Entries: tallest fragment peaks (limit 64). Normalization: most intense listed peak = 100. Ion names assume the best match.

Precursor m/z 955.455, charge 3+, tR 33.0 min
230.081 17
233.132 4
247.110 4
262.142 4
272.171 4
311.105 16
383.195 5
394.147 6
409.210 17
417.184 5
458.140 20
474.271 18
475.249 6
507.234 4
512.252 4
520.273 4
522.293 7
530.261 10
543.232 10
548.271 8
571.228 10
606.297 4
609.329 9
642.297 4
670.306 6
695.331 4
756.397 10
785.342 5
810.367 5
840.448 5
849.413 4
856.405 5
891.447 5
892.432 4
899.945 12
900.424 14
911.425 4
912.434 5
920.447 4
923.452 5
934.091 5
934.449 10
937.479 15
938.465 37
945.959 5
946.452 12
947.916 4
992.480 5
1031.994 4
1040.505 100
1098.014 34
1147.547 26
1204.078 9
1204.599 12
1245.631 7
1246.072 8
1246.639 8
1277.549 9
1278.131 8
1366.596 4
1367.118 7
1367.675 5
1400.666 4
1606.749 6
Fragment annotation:
1040.505 y20^2+
1098.014 y21^2+
1147.547 y22^2+
458.140 b3
474.271 y4
311.105 b2
571.228 b4
543.232 a4
1204.078 y23^2+
670.306 b5
1606.749 y15-H2O
856.405 y16^2+
383.195 internal VDPA
247.110 b2-CH4SO
606.297 b5-CH4SO
642.297 a5
1366.596 b13-H2O
849.413 y7
1031.994 y20-NH3^2+
Possible identities:
* YM(ox)M(ox)IVDPAISSSGPAGSYRPYDEGLR (0.90)
PTMs: oxidation on M2 and oxidation on M3 | Cleavages seen: 8 of 25 | Protein: Lysosomal alpha-glucosidase (GAA, P10253) | Residues: 438-463 | Protein's organism: Homo sapiens | Neutral mass: 2863.343 Da | Order not fixed by the main ion series: Y1-M2, P7-S10, S11-R19, P20-D22, E23-R26

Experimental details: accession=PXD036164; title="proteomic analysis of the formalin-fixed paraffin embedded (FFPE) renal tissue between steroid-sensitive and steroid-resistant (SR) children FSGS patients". Sample organism: Homo sapiens. FFPE sections deparaffinized (xylene, ethanol series), lysed/reduced/alkylated at 99°C, trypsin digested, C18 desalted; EASY-nLC 1200 C18 75 min gradient on Q Exactive HF-X, DDA, HCD. Sample conditions: material: kidney biopsy, formalin-fixed paraffin-embedded; clinical group: focal segmental glomerulosclerosis (children). The proteins had been digested by trypsin. Peptides were fragmented with HCD.